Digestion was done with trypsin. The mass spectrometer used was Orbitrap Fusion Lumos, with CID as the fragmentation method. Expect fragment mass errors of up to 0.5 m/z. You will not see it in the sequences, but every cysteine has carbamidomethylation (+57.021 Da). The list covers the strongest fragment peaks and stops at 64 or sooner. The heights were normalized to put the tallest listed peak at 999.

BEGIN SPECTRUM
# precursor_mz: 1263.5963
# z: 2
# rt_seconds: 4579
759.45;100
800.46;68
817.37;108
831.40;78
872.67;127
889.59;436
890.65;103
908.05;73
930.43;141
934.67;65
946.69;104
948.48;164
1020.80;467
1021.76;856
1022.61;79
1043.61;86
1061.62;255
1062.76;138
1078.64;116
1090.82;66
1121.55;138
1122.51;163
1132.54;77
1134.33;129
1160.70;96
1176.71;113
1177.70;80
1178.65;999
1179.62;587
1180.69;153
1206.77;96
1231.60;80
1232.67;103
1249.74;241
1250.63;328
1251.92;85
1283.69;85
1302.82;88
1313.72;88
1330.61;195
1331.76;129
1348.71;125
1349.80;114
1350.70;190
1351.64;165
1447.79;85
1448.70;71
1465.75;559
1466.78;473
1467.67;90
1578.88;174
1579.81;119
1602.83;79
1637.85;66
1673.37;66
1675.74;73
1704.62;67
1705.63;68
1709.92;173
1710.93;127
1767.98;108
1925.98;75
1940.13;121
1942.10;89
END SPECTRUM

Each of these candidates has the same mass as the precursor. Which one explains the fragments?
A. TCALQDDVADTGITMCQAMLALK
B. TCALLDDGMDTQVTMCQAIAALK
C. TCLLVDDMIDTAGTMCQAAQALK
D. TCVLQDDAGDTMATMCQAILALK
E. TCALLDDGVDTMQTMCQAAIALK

TCLLVDDMIDTAGTMCQAAQALK, candidate C. How many b and y ions does each candidate match? 1 for A, 0 for B, 17 for C, 2 for D and 1 for E.

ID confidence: 99%
Peaks accounted for: 889.59 [y8] | 1020.80 [y9] | 1121.55 [y10] | 1178.65 [y11] | 1249.74 [y12] | 1350.70 [y13] | 1465.75 [y14] | 1578.88 [y15] | 1709.92 [y16] | 817.37 [b7] | 948.48 [b8] | 1061.62 [b9] | 1176.71 [b10] | 1348.71 [b12] | 1637.85 [b15] | 1925.98 [b17] | 1160.70 [y11-18] | 1232.67 [y12-17] | 1447.79 [y14-18] | 800.46 [b7-17] | 930.43 [b8-18] | 1043.61 [b9-18] | 1330.61 [b12-18] | 890.65 [y8 isotope] | 1062.76 [b9 isotope] | 1177.70 [b10 isotope] | 1179.62 [y11 isotope] | 1331.76 [b12-18 isotope] | 1349.80 [b12 isotope] | 1351.64 [y13 isotope] | 1466.78 [y14 isotope] | 1579.81 [y15 isotope] | 1710.93 [y16 isotope]